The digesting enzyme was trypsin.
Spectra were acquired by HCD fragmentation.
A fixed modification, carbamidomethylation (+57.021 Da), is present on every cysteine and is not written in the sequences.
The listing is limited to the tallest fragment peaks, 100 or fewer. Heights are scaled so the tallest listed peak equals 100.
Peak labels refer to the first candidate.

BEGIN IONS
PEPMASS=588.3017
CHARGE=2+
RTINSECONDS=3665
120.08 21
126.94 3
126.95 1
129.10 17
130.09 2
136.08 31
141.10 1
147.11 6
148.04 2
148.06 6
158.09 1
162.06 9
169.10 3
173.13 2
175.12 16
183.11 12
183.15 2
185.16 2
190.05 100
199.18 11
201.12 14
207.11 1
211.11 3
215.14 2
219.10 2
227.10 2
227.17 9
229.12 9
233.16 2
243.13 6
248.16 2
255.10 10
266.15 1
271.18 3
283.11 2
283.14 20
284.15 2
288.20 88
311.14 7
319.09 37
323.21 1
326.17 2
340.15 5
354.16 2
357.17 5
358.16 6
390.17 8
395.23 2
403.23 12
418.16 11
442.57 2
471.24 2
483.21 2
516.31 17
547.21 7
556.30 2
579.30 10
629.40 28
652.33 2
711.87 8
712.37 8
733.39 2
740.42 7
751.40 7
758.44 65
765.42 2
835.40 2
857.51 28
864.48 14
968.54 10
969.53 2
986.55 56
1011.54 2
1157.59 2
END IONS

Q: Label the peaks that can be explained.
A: y1 +R 175.12 | y2 +I 288.20 | y3 +D 403.23 | y4 +L 516.31 | y5 +I 629.40 | y6 +E 758.44 | y7 +V 857.51 | y8 +E 986.55 | b1 +(ac)-M(ox) 190.05 | b2 +E 319.09 | b3 +V 418.16 | b4 +E 547.21 | y1-NH3 158.09 | y2-NH3 271.18 | y6-H2O 740.42 | y8-H2O 968.54 | y8-NH3 969.53 | b2-CH4SO 255.10 | b3-CH4SO 354.16 | b4-CH4SO 483.21 | a1 162.06 | a3 390.17 | prec-CH4SO^2+ 556.30 | prec-H2O^2+ 579.30 | internal-IL-CO 199.18 | internal-EV-CO 201.12 | internal-EV-H2O 211.11 | internal-EI-CO 215.14 | internal-IL 227.17 | internal-EV 229.12 | internal-EI 243.13 | internal-EVE-H2O 340.15 | internal-EVE 358.16 | internal-EVEI 471.24

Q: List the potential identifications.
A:
* (ac)-M(ox)EVEILDIR (99%)

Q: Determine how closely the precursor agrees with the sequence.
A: The calculated value is m/z 588.3025, and the resulting error is -1.3 ppm.

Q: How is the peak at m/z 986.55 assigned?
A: mz=986.55; ion=y8; description=the last 8 residues (EVEILDIR), charge 1+

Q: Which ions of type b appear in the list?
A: b1, b2, b3 and b4.